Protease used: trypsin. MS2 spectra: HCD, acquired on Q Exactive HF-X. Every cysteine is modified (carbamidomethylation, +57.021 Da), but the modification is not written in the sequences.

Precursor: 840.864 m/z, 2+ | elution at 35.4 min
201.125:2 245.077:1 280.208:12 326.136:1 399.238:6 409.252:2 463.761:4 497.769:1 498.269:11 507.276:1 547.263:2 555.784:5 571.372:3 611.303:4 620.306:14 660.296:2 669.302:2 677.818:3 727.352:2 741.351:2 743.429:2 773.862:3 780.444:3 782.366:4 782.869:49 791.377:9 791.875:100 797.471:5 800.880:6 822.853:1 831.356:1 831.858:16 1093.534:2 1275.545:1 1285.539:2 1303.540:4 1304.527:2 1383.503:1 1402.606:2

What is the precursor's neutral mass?
Evaluating 2 × (m/z − 1.00728) gives 1679.713 Da.

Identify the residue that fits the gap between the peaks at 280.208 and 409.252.
A residue mass of 129.043, that of glutamate (E), matches the observed gap of 129.044.

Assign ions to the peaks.
a2: 201.125
internal DE: 245.077
y2: 280.208
b3-H2O: 326.136
y6++: 399.238
y3: 409.252
y7++: 463.761
y8-H3PO4++: 498.269
y8++: 547.263
y9-H3PO4++: 555.784
y4: 571.372
y10-H3PO4++: 620.306
y10-H2O++: 660.296
y10++: 669.302
y11-H3PO4++: 677.818
y12-H3PO4++: 727.352
y6-NH3: 780.444
precursor-H3PO4++: 791.875
y6: 797.471
precursor-H2O++: 831.858
b11-H3PO4: 1303.540
b11-H2O: 1383.503
b12-H3PO4: 1402.606

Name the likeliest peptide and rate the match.
EVDEDS[Phospho]EPER[Label:13C(6)]EVR[Label:13C(6)]
Chance of being right: 0.99
Next best: -